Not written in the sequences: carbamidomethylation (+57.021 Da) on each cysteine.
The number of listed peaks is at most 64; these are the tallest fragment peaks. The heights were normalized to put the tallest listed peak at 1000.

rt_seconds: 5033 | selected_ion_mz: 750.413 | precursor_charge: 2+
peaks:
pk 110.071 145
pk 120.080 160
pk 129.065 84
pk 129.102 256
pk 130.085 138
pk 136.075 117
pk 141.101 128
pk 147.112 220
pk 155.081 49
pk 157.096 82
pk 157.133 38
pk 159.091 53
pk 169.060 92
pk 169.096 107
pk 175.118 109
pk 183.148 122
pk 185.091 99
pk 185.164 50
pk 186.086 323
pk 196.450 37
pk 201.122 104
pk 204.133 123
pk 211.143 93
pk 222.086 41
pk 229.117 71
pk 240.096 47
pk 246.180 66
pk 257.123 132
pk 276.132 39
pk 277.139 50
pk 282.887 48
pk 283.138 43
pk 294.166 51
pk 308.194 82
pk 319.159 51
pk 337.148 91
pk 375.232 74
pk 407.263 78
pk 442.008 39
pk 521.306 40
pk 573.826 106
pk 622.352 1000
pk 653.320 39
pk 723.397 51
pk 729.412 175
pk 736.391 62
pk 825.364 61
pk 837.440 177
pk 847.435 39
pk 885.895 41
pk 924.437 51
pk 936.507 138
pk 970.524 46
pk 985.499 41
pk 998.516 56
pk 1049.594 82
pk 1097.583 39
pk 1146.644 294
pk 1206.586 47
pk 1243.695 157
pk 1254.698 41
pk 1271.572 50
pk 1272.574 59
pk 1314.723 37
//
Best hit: GQAPPLVTTNFQVK
P(correct): 99%
Modified residues: none
Intensity explained: 66%
Backbone bonds with an ion: 10 of 13
Protein match: SEC24 homolog C, COPII coat complex component (sec24c, A0A671WJJ9)
Organism: Sparus aurata
Measured neutral mass: 1498.811 Da
Annotation:
immonium F: 120.080
y1-H2O: 129.102
y1-NH3: 130.085
AP-CO internal: 141.101
y1: 147.112
b2-NH3: 169.060
AP internal: 169.096
PL-CO internal: 183.148
b2: 186.086
VT internal: 201.122
PL internal: 211.143
b3-NH3: 240.096
y2: 246.180
b3: 257.123
FQ internal: 276.132
PPL internal: 308.194
b4-NH3: 337.148
PPLV internal: 407.263
y4: 521.306
y10^2: 573.826
y11^2: 622.352
y6: 736.391
y7: 837.440
y8: 936.507
y9: 1049.594
y10: 1146.644
y11: 1243.695
y12: 1314.723

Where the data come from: The sample under study is from Sparus aurata. Conditions of this sample: material: skin mucus; treatment: repeated net-handling. Cleavage enzyme: trypsin. These spectra were measured on Q Exactive.